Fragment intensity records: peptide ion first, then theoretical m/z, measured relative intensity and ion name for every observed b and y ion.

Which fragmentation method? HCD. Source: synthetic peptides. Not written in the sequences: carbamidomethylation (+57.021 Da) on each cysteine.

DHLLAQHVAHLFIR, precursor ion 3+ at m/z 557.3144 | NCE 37
(175.119, 35) (y1)
(240.134, 1) (b4²⁺)
(253.093, 100) (b2)
(288.203, 7) (y2)
(343.211, 12) (y5²⁺)
(366.177, 37) (b3)
(378.729, 3) (y6²⁺)
(408.212, 12) (b7²⁺)
(428.264, 3) (y7²⁺)
(435.271, 14) (y3)
(457.746, 2) (b8²⁺)
(479.261, 11) (b4)
(496.793, 17) (y8²⁺)
(548.355, 21) (y4)
(550.298, 14) (b5)
(560.822, 3) (y9²⁺)
(561.794, 1) (b10²⁺)
(596.341, 9) (y10²⁺)
(618.336, 1) (b11²⁺)
(652.883, 13) (y11²⁺)
(678.357, 17) (b6)
(685.414, 27) (y5)
(691.870, 1) (b12²⁺)
(709.425, 10) (y12²⁺)
(756.452, 72) (y6)
(815.416, 4) (b7)
(855.520, 30) (y7)
(992.579, 15) (y8)
(1120.637, 3) (y9)
(1191.675, 2) (y10)

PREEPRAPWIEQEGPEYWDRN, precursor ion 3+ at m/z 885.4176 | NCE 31
(133.061, 4) (y1)
(254.161, 29) (b2)
(289.162, 82) (y2)
(383.204, 50) (b3)
(404.189, 9) (y3)
(418.722, 18) (b7²⁺)
(490.217, 5) (y7²⁺)
(512.246, 100) (b4)
(560.288, 7) (b9²⁺)
(590.268, 10) (y4)
(681.352, 47) (b11²⁺)
(745.381, 15) (b12²⁺)
(753.331, 30) (y5)
(765.400, 2) (b6)
(809.902, 61) (b13²⁺)
(838.413, 25) (b14²⁺)
(882.374, 3) (y6)
(909.908, 3) (y14²⁺)
(951.461, 46) (b16²⁺)
(979.427, 17) (y7)
(1032.992, 13) (b17²⁺)
(1036.448, 45) (y8)
(1072.003, 71) (y17²⁺)
(1126.032, 4) (b18²⁺)
(1136.525, 5) (y18²⁺)
(1165.491, 15) (y9)
(1183.545, 49) (b19²⁺)
(1201.046, 10) (y19²⁺)
(1422.592, 10) (y11)
(1535.676, 4) (y12)
(1818.808, 3) (y14)

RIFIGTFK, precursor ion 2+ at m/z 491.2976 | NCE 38
(147.113, 100) (y1)
(265.676, 1) (b4²⁺)
(270.192, 9) (b2)
(294.181, 47) (y2)
(294.187, 47) (b5²⁺)
(344.711, 1) (b6²⁺)
(417.261, 48) (b3)
(452.250, 9) (y4)
(530.345, 27) (b4)
(565.334, 3) (y5)
(587.366, 68) (b5)
(688.414, 58) (b6)
(712.403, 3) (y6)
(825.487, 2) (y7)
(835.482, 12) (b7)

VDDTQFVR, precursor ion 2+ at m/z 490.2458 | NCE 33
(175.119, 27) (y1)
(215.103, 27) (b2)
(274.187, 10) (y2)
(325.685, 1) (y5²⁺)
(330.130, 9) (b3)
(421.256, 26) (y3)
(431.177, 3) (b4)
(549.314, 28) (y4)
(559.236, 1) (b5)
(650.362, 56) (y5)
(706.304, 1) (b6)
(765.389, 85) (y6)
(880.416, 100) (y7)